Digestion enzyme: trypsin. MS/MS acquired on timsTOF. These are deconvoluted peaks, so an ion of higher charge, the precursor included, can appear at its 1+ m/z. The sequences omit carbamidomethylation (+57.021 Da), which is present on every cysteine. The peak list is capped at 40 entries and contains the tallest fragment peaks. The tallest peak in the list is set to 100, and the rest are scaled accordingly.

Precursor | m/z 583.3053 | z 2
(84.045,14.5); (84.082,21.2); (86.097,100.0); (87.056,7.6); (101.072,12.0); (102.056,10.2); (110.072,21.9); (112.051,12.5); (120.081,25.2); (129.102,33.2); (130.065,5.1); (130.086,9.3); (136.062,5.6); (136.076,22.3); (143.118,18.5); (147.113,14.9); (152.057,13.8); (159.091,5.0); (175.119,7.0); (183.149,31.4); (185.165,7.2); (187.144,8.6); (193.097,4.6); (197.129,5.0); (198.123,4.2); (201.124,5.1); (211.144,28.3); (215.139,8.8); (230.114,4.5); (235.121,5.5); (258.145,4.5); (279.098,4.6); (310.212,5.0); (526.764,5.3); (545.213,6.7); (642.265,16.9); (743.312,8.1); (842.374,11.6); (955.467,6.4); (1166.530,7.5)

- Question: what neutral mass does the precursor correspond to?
  Neutral mass = 2 × (m/z − 1.00728) = 1164.596 Da.

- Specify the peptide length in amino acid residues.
  Peptide length = 10 residues.

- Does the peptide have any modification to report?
  None.

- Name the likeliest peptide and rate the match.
  LPLVTPHTQC
Reliability: 0.98

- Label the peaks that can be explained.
  y4 545.213, y5 642.265, y6 743.312, y7 842.374, y8 955.467, y9++ 526.764, b2 211.144, a2 183.149, int. VT 201.124, int. TQ 230.114, int. PH 235.121, int. PLV 310.212, imm. Q-NH3 84.045, imm. L/I 86.097, imm. Q 101.072, imm. H 110.072